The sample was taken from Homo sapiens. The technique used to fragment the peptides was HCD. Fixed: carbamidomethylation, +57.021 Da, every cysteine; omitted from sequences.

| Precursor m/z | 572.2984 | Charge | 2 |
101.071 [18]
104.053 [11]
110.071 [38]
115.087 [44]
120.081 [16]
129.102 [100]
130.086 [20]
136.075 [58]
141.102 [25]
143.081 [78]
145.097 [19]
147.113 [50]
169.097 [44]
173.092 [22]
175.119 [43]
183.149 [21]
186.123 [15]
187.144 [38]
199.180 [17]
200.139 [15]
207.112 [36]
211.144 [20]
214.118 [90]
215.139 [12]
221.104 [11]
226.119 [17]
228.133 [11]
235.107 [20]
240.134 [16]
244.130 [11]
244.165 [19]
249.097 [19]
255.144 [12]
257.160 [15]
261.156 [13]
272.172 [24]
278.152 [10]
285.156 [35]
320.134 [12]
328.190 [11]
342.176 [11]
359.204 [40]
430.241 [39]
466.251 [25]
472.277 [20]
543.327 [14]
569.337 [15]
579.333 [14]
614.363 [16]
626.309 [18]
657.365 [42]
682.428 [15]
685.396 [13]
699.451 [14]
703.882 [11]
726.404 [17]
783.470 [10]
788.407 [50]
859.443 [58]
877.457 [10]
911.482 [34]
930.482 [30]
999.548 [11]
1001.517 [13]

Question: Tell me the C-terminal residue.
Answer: Arginine (R)

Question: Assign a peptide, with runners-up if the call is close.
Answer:
1. AAAAAMNLASPR | 99%

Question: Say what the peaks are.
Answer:
* 104.053 = Imm-M
* 115.087 = a2
* 143.081 = b2
* 175.119 = y1
* 186.123 = a3
* 214.118 = b3
* 255.144 = y2-NH3
* 257.160 = a4
* 272.172 = y2
* 285.156 = b4
* 342.176 = y3-NH3
* 359.204 = y3
* 430.241 = y4
* 543.327 = y5
* 657.365 = y6
* 788.407 = y7
* 859.443 = y8
* 930.482 = y9
* 1001.517 = y10

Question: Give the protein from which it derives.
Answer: Serine/arginine repetitive matrix protein 2 (SRRM2, Q9UQ35), residues 2263 to 2274.

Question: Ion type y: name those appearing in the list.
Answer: y1, y2, y3, y4, y5, y6, y7, y8, y9 and y10.